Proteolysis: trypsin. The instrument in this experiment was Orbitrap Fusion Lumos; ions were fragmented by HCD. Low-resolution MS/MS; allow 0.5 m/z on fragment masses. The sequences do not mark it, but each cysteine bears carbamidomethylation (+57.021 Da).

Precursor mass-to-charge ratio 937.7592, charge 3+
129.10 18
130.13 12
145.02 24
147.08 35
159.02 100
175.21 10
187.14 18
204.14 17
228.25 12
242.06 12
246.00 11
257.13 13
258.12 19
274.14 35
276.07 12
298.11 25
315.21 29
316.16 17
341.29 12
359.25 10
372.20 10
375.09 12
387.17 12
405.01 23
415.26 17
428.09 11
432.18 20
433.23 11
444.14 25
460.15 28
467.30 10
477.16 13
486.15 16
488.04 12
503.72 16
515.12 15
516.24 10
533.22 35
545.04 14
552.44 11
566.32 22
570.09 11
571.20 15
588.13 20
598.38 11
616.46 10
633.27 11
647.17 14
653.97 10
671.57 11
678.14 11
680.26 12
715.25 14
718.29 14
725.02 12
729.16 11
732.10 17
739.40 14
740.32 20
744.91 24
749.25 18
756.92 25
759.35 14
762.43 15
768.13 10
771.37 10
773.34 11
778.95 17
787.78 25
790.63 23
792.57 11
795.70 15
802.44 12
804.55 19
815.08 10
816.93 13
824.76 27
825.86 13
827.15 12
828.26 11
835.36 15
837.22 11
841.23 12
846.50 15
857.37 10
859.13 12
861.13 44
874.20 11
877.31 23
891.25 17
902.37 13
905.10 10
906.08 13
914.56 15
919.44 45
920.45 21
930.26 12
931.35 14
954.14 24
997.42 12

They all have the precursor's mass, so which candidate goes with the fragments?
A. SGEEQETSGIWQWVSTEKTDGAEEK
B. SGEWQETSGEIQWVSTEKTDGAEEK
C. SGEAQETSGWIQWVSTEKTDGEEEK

(B)

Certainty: 0.99
What each peak is:
mz,ion
129.10,y(1)-H2O+
145.02,b(2)+
147.08,y(1)+
159.02,imm W
274.14,b(3)+
276.07,y(2)+
387.17,y(3)-H2O+
460.15,b(4)+
533.22,y(5)+
571.20,b(5)-NH3+
588.13,b(5)+
740.32,y(13)++
749.25,y(7)+
804.55,y(14)++
861.13,y(15)++
877.31,y(8)+ or a(8)+
954.14,y(17)++
997.42,y(18)++